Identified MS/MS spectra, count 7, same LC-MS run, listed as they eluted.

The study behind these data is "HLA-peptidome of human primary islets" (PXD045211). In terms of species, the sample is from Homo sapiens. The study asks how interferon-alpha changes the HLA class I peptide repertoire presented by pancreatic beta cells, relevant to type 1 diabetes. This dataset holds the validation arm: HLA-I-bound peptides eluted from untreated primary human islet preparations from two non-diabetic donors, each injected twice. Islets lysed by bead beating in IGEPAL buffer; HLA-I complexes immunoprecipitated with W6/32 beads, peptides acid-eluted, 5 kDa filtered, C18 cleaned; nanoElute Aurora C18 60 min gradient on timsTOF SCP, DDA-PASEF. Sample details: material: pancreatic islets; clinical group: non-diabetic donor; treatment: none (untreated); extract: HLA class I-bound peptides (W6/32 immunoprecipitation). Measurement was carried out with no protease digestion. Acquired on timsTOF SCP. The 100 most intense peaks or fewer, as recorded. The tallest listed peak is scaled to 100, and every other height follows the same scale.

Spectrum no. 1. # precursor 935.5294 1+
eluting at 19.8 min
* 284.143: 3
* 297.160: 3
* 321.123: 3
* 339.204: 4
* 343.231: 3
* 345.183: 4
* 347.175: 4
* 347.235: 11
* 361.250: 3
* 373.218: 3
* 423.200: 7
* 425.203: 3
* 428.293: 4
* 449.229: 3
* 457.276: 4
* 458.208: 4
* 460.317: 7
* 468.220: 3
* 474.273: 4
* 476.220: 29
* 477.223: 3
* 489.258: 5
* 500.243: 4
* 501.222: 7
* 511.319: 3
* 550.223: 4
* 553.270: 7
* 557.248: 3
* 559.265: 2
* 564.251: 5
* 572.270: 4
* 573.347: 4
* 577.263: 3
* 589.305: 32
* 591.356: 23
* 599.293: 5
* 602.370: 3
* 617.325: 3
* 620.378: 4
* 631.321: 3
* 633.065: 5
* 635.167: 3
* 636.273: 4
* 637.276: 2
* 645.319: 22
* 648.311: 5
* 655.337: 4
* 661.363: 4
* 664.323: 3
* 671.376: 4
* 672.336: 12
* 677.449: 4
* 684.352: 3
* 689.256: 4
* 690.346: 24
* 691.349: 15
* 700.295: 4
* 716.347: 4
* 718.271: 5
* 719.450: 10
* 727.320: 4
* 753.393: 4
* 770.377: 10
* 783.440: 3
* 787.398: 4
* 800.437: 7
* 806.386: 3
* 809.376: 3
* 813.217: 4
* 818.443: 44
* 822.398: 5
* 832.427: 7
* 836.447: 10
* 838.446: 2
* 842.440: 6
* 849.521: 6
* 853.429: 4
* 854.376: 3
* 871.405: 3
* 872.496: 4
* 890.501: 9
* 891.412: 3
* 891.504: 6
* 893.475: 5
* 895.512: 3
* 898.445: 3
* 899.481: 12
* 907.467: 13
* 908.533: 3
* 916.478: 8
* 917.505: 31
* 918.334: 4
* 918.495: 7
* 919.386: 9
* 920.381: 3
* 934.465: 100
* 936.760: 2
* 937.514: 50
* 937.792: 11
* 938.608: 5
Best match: SEKMITKV
Conf.: high, 99%
Modified residues: none
Calculated monoisotopic mass: 934.5158 Da
Precursor mass error: +6.8 ppm
Intensity explained: 34%
Measured neutral mass: 934.522 Da
Residues the ladder does not order: S1-E2
Peak labels:
| m/z | ion |
|---|---|
| 818.443 | b7 |
| 589.305 | b5 |
| 917.505 | precursor-H2O |
| 476.220 | b4 |
| 690.346 | b6 |
| 591.356 | y5 |
| 691.349 | b6+i |
| 672.336 | b6-H2O |
| 347.235 | y3 |
| 719.450 | y6 |
| 800.437 | b7-H2O |
| 918.495 | precursor-NH3 |
| 460.317 | y4 |
| 458.208 | b4-H2O |
| 474.273 | int KMIT |
| 572.270 | b5-NH3 |
| 345.183 | b3 |
| 573.347 | y5-H2O |
| 343.231 | int ITK |
| 477.223 | b4+i |

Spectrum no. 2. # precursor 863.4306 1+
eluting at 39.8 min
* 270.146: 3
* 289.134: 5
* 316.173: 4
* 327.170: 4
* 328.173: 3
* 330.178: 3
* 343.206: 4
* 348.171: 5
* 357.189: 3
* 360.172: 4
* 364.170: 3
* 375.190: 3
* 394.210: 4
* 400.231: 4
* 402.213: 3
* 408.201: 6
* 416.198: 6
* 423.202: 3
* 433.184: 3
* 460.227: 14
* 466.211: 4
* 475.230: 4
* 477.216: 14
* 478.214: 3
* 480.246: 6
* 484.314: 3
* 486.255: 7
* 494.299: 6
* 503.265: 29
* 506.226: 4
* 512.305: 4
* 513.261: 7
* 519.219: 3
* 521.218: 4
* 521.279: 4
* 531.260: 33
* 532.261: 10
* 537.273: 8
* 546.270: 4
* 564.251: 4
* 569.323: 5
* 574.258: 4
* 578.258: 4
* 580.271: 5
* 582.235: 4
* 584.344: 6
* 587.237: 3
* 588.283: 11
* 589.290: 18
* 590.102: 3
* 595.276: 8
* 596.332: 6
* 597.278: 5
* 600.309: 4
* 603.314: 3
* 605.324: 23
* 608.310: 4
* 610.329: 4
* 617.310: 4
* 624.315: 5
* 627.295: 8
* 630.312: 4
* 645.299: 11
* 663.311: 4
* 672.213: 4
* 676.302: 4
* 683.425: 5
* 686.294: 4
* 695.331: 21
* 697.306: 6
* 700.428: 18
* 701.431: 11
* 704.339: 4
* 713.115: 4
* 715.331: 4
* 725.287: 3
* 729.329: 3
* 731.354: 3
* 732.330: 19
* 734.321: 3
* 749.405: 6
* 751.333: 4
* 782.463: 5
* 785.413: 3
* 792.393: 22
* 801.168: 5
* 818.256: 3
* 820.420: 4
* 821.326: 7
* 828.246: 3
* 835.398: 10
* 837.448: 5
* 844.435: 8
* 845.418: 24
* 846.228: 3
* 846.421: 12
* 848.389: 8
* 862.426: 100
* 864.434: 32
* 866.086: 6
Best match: APSAGFGGSL
Conf.: high, 99%
Modified residues: none
Calculated monoisotopic mass: 862.4185 Da
Precursor mass error: +5.6 ppm
Intensity explained: 31%
Measured neutral mass: 862.423 Da
Residues the ladder does not order: none
Peak labels:
| m/z | ion |
|---|---|
| 531.260 | b6 |
| 503.265 | a6 |
| 845.418 | precursor-H2O |
| 792.393 | y9 |
| 695.331 | y8 |
| 732.330 | b9 |
| 460.227 | int PSAGF |
| 846.421 | precursor-H2O+i |
| 645.299 | b8 |
| 588.283 | b7 |
| 532.261 | b6+i |
| 627.295 | b8-H2O |
| 537.273 | y6 |
| 513.261 | b6-H2O |
| 480.246 | y5 |
| 608.310 | y7 |
| 327.170 | b4 |
| 617.310 | a8 |
| 704.339 | a9 |

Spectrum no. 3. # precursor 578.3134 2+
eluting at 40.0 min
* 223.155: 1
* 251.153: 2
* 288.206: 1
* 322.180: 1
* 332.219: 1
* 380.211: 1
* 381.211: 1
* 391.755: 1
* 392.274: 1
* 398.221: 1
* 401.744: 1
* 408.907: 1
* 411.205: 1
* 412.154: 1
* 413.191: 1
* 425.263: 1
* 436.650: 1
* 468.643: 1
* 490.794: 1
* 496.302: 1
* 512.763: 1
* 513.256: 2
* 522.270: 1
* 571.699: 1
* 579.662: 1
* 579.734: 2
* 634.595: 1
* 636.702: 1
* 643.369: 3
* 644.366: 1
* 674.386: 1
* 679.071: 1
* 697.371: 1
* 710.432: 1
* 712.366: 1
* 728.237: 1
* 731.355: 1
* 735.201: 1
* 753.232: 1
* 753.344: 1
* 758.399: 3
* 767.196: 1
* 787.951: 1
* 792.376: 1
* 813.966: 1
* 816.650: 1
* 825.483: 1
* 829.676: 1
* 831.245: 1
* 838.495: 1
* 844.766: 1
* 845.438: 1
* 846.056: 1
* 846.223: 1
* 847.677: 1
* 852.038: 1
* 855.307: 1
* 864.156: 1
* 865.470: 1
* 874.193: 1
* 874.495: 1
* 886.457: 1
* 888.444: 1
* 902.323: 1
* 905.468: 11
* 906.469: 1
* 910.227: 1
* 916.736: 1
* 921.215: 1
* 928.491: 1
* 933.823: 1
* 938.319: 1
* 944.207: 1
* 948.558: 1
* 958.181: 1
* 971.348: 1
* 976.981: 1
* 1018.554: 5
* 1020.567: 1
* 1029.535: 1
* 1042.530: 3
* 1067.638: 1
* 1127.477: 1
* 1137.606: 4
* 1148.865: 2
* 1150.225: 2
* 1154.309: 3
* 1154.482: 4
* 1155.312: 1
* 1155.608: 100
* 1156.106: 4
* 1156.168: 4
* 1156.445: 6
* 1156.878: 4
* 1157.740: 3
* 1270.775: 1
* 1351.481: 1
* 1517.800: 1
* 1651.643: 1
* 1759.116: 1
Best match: HLFDFAHRL
Conf.: high, 99%
Modified residues: none
Calculated monoisotopic mass: 1154.5985 Da
Precursor mass error: +11.9 ppm
Intensity explained: 69%
Measured neutral mass: 1154.612 Da
Residues the ladder does not order: none
Peak labels:
| m/z | ion |
|---|---|
| 1155.608 | precursor |
| 905.468 | y7 |
| 1018.554 | y8 |
| 643.369 | y5 |
| 758.399 | y6 |
| 251.153 | b2 |
| 513.256 | b4 |
| 398.221 | b3 |
| 644.366 | y5+i |
| 496.302 | y4 |
| 223.155 | a2 |
| 731.355 | b6 |
| 512.763 | b8²⁺ |
| 380.211 | b3-H2O |
| 425.263 | y3 |
| 888.444 | y7-NH3 |
| 906.469 | y7+i |
| 381.211 | b3-H2O+i |
| 288.206 | y2 |

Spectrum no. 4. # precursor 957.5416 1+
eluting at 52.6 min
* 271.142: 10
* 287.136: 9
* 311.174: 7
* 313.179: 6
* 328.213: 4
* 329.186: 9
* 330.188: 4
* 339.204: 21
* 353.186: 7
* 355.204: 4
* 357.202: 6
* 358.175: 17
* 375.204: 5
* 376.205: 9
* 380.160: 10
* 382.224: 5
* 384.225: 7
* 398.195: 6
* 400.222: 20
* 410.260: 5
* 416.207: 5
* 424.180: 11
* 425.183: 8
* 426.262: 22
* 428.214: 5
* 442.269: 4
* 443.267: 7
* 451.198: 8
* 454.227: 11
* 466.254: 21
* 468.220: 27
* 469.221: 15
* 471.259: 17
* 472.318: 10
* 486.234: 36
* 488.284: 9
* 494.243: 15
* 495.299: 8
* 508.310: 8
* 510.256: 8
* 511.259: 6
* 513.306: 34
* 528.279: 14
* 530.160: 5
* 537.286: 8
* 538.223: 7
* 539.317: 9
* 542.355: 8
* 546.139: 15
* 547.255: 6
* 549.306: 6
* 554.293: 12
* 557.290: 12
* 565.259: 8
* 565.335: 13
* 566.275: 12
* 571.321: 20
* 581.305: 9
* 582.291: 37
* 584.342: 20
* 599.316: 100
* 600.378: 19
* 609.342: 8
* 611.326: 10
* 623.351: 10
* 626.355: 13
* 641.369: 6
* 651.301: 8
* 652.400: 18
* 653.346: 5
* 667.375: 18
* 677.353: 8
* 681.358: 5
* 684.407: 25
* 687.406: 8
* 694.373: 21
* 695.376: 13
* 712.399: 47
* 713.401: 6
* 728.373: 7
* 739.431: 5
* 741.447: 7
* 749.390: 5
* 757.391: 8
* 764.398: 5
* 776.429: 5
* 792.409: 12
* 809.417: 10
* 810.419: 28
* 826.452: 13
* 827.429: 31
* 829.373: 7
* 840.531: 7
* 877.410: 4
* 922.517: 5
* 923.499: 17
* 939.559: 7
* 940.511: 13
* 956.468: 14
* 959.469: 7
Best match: AQASQLLNL
Conf.: high, 99%
Modified residues: none
Calculated monoisotopic mass: 956.5291 Da
Precursor mass error: +5.5 ppm
Intensity explained: 38%
Measured neutral mass: 956.534 Da
Residues the ladder does not order: A1-A3
Peak labels:
| m/z | ion |
|---|---|
| 599.316 | b6 |
| 712.399 | b7 |
| 582.291 | b6-NH3 |
| 486.234 | b5 |
| 468.220 | b5-H2O |
| 684.407 | a7 |
| 400.222 | int ASQL |
| 571.321 | a6 |
| 600.378 | y5 |
| 358.175 | b4 |
| 469.221 | b5-H2O+i |
| 826.452 | b8 |
| 940.511 | precursor-NH3 |
| 472.318 | y4 |
| 809.417 | b8-NH3 |
| 271.142 | b3 |
| 287.136 | int QAS |
| 329.186 | int SQL |
| 581.305 | b6-H2O |
| 687.406 | y6 |
| 311.174 | int SQL-H2O |
| 713.401 | b7+i |
| 442.269 | int SQLL |
| 330.188 | int SQL+i |

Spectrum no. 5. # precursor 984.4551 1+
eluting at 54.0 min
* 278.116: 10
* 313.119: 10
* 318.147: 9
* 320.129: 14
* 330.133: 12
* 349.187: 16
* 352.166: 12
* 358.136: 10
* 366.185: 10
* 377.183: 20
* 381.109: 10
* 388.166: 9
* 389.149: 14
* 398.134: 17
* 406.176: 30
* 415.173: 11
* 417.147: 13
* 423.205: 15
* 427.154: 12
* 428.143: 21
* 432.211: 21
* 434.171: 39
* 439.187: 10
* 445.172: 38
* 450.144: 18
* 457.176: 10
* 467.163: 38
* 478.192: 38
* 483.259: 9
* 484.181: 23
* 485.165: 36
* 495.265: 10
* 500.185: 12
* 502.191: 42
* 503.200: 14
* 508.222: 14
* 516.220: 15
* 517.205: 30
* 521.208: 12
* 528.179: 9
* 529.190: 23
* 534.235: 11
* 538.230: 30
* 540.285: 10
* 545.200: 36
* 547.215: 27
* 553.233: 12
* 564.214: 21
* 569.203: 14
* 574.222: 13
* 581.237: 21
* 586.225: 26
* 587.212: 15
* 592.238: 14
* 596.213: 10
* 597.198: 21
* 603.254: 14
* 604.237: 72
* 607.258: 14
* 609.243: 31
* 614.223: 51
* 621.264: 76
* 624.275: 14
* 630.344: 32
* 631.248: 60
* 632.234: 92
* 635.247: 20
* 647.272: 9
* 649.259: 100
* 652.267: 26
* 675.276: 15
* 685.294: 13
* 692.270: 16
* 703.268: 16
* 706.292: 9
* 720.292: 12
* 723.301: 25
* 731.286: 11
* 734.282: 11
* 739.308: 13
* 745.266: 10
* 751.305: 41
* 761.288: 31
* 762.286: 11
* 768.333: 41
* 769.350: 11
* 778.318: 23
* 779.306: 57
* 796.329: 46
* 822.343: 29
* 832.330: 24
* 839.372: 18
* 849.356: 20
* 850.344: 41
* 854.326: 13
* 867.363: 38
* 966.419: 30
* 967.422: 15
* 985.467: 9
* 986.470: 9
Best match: SQNDGFFAV
Conf.: fairly high, 95%
Modified residues: none
Calculated monoisotopic mass: 983.4349 Da
Precursor mass error: +13.2 ppm
Intensity explained: 43%
Measured neutral mass: 983.448 Da
Residues the ladder does not order: S1-Q2
Peak labels:
| m/z | ion |
|---|---|
| 649.259 | b6 |
| 632.234 | b6-NH3 |
| 621.264 | a6 |
| 631.248 | b6-H2O |
| 779.306 | b7-NH3 |
| 796.329 | b7 |
| 502.191 | b5 |
| 850.344 | b8-NH3 |
| 768.333 | a7 |
| 434.171 | int NDGF |
| 445.172 | b4 |
| 867.363 | b8 |
| 485.165 | b5-NH3 |
| 966.419 | precursor-H2O |
| 484.181 | b5-H2O |
| 778.318 | b7-H2O |
| 428.143 | b4-NH3 |
| 849.356 | b8-H2O |
| 839.372 | a8 |
| 423.205 | int GFFA |
| 967.422 | precursor-H2O+i |
| 320.129 | int DGF |
| 503.200 | b5+i |
| 352.166 | int GFF |
| 330.133 | b3 |
| 427.154 | b4-H2O |
| 769.350 | y7 |
| 366.185 | int FFA |
| 540.285 | y5 |
| 358.136 | int QND |
| 483.259 | y4 |

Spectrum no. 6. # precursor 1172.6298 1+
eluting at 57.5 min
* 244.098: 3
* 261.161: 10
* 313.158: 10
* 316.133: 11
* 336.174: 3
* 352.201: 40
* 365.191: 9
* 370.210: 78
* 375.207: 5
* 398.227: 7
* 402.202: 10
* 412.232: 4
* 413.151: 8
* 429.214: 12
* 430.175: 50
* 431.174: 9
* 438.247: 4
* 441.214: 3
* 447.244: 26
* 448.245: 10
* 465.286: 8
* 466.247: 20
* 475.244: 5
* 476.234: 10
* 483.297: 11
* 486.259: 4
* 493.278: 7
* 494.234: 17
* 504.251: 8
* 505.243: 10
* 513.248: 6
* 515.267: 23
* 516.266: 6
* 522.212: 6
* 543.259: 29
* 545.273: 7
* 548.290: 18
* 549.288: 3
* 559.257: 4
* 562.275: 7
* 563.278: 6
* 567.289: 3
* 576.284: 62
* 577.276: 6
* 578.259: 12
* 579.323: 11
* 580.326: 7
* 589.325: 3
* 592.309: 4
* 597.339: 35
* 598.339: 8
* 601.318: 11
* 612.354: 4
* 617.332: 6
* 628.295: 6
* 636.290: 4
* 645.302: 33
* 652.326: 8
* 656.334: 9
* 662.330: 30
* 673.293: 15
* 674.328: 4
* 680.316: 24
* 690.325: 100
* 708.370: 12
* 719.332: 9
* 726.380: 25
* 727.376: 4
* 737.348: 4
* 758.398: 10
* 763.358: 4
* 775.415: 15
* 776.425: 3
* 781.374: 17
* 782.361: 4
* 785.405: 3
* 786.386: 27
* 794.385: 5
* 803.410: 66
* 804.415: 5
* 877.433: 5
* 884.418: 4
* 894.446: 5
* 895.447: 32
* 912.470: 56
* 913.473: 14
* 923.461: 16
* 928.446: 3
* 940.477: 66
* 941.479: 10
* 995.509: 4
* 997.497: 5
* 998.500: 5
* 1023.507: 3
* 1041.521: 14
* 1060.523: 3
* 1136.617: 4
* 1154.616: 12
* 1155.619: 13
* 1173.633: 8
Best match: FIWENIHTL
Conf.: high, 99%
Modified residues: none
Calculated monoisotopic mass: 1171.6026 Da
Precursor mass error: +17.0 ppm
Intensity explained: 72%
Measured neutral mass: 1171.623 Da
Residues the ladder does not order: F1-I2
Peak labels:
| m/z | ion |
|---|---|
| 690.325 | b5 |
| 370.210 | y3 |
| 803.410 | b6 |
| 940.477 | b7 |
| 576.284 | b4 |
| 912.470 | y7 |
| 430.175 | int WEN |
| 352.201 | y3-H2O |
| 597.339 | y5 |
| 895.447 | y7-NH3 |
| 662.330 | a5 |
| 543.259 | int IWEN |
| 786.386 | b6-NH3 |
| 447.244 | b3 |
| 726.380 | y6 |
| 466.247 | int NIHT |
| 548.290 | a4 |
| 494.234 | int ENIH |
| 923.461 | b7-NH3 |
| 673.293 | b5-NH3 |
| 775.415 | a6 |
| 1041.521 | b8 |
| 913.473 | y7+i |
| 1155.619 | precursor-H2O+i |
| 1154.616 | precursor-H2O |
| 429.214 | int IWE |
| 708.370 | y6-H2O |
| 483.297 | y4 |
| 579.323 | y5-H2O |
| 316.133 | int WE |
| 448.245 | b3+i |
| 261.161 | b2 |
| 941.479 | b7+i |
| 431.174 | int WEN+i |
| 365.191 | int NIH |
| 465.286 | y4-H2O |
| 598.339 | y5+i |
| 580.326 | y5-H2O+i |
| 894.446 | y7-H2O |
| 804.415 | b6+i |
| 727.376 | y6+i |
| 785.405 | b6-H2O |
| 244.098 | int EN |
| 776.425 | a6+i |
| 1023.507 | b8-H2O |
| 549.288 | a4+i |

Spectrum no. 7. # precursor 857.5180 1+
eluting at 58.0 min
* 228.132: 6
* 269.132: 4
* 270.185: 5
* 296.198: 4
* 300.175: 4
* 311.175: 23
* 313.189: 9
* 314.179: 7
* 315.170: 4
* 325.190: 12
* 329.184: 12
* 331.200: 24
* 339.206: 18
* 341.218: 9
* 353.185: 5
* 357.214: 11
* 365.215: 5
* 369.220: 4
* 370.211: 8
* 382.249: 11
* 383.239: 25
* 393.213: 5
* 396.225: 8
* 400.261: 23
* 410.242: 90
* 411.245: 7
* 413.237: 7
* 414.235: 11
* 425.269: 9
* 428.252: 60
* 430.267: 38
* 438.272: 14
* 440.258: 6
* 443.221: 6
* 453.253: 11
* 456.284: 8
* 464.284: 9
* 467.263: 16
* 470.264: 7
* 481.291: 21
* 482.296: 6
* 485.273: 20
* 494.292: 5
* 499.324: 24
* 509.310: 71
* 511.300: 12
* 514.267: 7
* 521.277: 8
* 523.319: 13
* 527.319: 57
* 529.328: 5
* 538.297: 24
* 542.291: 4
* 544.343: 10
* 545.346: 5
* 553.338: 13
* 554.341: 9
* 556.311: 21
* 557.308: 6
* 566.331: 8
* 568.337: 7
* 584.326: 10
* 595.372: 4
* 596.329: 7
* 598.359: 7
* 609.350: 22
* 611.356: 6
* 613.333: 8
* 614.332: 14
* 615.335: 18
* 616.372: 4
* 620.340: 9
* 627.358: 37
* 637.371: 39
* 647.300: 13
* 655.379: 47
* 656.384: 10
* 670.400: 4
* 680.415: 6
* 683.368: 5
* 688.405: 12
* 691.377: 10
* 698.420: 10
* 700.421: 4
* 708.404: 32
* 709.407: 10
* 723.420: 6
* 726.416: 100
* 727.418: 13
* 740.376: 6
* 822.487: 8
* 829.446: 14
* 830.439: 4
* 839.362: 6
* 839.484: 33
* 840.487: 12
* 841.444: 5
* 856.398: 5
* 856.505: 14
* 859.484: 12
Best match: GLASVVQAL
Conf.: high, 99%
Modified residues: none
Calculated monoisotopic mass: 856.5018 Da
Precursor mass error: +10.4 ppm
Intensity explained: 50%
Measured neutral mass: 856.511 Da
Residues the ladder does not order: G1-A3
Peak labels:
| m/z | ion |
|---|---|
| 726.416 | b8 |
| 410.242 | b5-H2O |
| 509.310 | b6-H2O |
| 428.252 | b5 |
| 527.319 | b6 |
| 655.379 | b7 |
| 637.371 | b7-H2O |
| 430.267 | y4 |
| 708.404 | b8-H2O |
| 499.324 | a6 |
| 331.200 | y3 |
| 400.261 | a5 |
| 311.175 | b4-H2O |
| 727.418 | b8+i |
| 329.184 | b4 |
| 357.214 | int ASVV |
| 414.235 | int SVVQ |
| 709.407 | b8-H2O+i |
| 656.384 | b7+i |
| 698.420 | a8 |
| 313.189 | y3-H2O |
| 411.245 | b5-H2O+i |
| 413.237 | y4-NH3 |
| 598.359 | y6-H2O |
| 228.132 | int VQ |
| 529.328 | y5 |
| 616.372 | y6 |